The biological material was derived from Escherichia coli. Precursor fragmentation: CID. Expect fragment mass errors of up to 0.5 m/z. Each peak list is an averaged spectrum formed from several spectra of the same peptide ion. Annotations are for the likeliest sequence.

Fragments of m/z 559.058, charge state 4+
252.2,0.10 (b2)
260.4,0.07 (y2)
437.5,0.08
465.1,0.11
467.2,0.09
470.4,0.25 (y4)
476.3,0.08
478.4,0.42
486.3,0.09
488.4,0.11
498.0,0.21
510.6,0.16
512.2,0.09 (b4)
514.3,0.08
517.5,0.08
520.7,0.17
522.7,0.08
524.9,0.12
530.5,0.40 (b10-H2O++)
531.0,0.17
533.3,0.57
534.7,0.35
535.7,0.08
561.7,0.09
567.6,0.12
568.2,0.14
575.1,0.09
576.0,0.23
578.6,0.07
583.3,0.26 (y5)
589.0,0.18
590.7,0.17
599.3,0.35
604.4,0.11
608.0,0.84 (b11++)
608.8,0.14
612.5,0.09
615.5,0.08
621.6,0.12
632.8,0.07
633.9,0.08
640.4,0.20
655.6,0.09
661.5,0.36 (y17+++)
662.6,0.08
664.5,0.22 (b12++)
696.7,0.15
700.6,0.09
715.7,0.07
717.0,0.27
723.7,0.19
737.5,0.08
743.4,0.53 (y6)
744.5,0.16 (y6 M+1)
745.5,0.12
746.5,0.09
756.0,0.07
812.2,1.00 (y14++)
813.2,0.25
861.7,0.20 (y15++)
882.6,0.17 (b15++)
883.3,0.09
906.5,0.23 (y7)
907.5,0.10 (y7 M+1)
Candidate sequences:
1. NHM(ox)LVGGVRPHLYC(cam)LPILK (99%)
PTMs: oxidation on M3 and carbamidomethylation on C14